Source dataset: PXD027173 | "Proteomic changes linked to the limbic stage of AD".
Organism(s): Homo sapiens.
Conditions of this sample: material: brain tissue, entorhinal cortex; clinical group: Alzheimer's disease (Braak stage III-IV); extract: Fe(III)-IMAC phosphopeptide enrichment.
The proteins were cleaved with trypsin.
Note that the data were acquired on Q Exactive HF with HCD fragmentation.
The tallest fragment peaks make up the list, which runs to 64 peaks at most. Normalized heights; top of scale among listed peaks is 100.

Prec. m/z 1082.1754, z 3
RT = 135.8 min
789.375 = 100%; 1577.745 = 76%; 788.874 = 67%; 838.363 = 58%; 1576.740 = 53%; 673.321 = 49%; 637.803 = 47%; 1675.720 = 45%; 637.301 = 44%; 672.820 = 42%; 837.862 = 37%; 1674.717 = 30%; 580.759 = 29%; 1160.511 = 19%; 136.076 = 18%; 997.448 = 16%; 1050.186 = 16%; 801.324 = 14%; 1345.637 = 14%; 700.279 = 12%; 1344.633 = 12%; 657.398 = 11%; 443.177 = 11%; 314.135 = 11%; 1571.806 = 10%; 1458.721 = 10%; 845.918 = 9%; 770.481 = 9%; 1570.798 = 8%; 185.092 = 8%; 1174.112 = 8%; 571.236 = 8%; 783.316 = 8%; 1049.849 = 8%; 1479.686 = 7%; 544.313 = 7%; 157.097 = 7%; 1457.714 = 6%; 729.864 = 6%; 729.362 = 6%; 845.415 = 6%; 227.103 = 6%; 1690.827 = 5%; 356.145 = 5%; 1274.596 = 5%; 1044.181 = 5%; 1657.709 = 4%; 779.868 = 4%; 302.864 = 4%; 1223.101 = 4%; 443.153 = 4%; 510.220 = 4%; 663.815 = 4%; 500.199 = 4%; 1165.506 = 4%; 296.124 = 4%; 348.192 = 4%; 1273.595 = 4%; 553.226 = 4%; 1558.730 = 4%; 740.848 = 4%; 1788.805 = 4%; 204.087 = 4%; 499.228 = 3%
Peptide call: SPEEGAETPVYLALLPPDAEGPHGQFVS[Phospho]EK
Conf.: 75%
Lower-ranked matches: PSEEGAETPVYLALLPPDAEGPHGQFVS[Phospho]EK (25%)
The peaks leave doubt about the order of one residue pair.
Precursor neutral mass: 3243.504 Da
Peak assignments under the best match: 136.076: Imm-Y | 157.097: a2 | 185.092: b2 | 296.124: b3-H2O | 314.135: b3 | 348.192: int. YLA | 356.145: int. PEE | 443.153: y3 | 443.177: b4 | 500.199: b5 | 510.220: int. PPDAE | 544.313: int. PVYLA | 553.226: b6-H2O | 571.236: b6 | 657.398: int. PVYLAL | 700.279: b7 | 783.316: b8-H2O | 788.874: y15-H3PO4^2+ | 789.375: y15-H3PO4^2+ 13C | 801.324: b8 | 837.862: y15^2+ | 838.363: y15^2+ 13C | 845.415: y16-H3PO4^2+ | 845.918: y16-H3PO4^2+ 13C | 997.448: b10 | 1160.511: b11 | 1165.506: y10 | 1273.595: b12 | 1274.596: b12 13C | 1344.633: b13 | 1345.637: b13 13C | 1457.714: b14 | 1458.721: b14 13C | 1479.686: y14-H3PO4 | 1570.798: b15 | 1571.806: b15 13C | 1576.740: y15-H3PO4 | 1577.745: y15-H3PO4 13C | 1674.717: y15 | 1675.720: y15 13C